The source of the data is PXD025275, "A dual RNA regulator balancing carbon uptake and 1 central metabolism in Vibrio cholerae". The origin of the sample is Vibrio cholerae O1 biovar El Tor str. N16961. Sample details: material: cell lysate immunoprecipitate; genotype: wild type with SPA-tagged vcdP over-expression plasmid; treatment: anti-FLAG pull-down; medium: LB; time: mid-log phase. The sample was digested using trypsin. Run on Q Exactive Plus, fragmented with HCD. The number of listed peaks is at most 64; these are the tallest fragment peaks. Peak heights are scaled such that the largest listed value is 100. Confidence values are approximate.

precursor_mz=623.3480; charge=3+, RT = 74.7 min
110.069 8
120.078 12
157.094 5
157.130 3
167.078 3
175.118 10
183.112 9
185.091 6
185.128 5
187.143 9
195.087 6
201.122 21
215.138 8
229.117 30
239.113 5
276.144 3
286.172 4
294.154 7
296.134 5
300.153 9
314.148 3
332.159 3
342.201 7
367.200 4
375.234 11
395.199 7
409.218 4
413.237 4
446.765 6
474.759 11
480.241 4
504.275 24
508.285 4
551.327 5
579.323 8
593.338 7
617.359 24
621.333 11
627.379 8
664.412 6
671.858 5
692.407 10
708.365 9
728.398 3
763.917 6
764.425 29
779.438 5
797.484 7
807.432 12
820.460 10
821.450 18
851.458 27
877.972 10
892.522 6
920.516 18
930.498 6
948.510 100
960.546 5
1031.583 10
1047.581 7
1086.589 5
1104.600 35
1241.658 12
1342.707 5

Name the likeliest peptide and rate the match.
IDLALTHGVPSFLETVR
Assignment confidence: near certain

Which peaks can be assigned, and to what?
  175.118 y1
  375.234 y3
  504.275 y4
  617.359 y5
  851.458 y7
  948.510 y8
  474.759 y8²⁺
  1047.581 y9
  1241.658 y11
  621.333 y11²⁺
  1342.707 y12
  671.858 y12²⁺
  728.398 y13²⁺
  763.917 y14²⁺
  820.460 y15²⁺
  877.972 y16²⁺
  229.117 b2
  342.201 b3
  413.237 b4
  764.425 b7
  821.450 b8
  920.516 b9
  1104.600 b11
  930.498 y8-H2O
  1086.589 b11-H2O
  201.122 a2
  892.522 a9
  185.091 PS internal
  185.128 LA internal
  187.143 LT-CO internal
  195.087 HG internal
  215.138 LT internal
  239.113 TH internal
  294.154 HGV internal
  296.134 THG internal
  300.153 DLA internal
  314.148 PSF-H2O internal
  332.159 PSF internal
  409.218 LTHG internal
  110.069 imm. H
  120.078 imm. F

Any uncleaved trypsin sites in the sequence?
It has none.

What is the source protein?
D-ribose pyranase (rbsD, Q9KN38), residues 40 to 56.